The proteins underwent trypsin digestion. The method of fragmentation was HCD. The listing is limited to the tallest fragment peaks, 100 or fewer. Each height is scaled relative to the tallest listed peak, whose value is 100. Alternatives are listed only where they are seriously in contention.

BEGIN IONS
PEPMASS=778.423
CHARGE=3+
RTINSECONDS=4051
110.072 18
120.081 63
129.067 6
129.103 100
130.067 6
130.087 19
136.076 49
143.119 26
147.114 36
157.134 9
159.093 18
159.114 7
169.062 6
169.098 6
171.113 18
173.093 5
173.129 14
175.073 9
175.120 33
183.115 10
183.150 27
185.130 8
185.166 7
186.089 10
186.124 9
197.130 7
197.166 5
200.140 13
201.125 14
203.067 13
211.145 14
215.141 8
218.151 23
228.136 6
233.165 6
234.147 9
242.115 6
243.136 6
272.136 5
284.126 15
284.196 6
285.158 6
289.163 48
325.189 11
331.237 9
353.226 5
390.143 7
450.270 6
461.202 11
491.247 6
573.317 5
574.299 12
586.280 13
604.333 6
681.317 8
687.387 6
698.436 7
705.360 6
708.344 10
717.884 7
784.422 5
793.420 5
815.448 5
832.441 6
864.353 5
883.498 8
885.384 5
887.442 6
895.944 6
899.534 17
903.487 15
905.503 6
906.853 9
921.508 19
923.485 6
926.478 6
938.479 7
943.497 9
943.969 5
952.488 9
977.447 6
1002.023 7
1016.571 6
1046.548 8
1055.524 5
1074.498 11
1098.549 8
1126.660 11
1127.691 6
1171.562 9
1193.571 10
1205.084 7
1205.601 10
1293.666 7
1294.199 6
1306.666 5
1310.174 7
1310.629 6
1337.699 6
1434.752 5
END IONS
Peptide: KLEELGNVLTSLDPGDSIVIAK + a sodium ion in place of a proton (+21.982 Da) (site open) (prob. 90%)
Fragment ions: [(129.103, "y1-H2O"), (147.114, "y1"), (218.151, "y2"), (130.087, "y1-NH3"), (899.534, "y9"), (201.125, "y2-NH3"), (200.140, "y2-H2O"), (943.497, "b18-H2O^2"), (952.488, "b18^2"), (331.237, "y3"), (1046.548, "y20^2"), (883.498, "b8"), (1002.023, "b19^2"), (717.884, "b13^2"), (895.944, "b17^2"), (450.270, "y9^2"), (832.441, "y16^2"), (887.442, "b17-NH3^2"), (1337.699, "y13"), (943.969, "b18-NH3^2"), (1434.752, "b13"), (353.226, "b3-H2O"), (784.422, "b7")]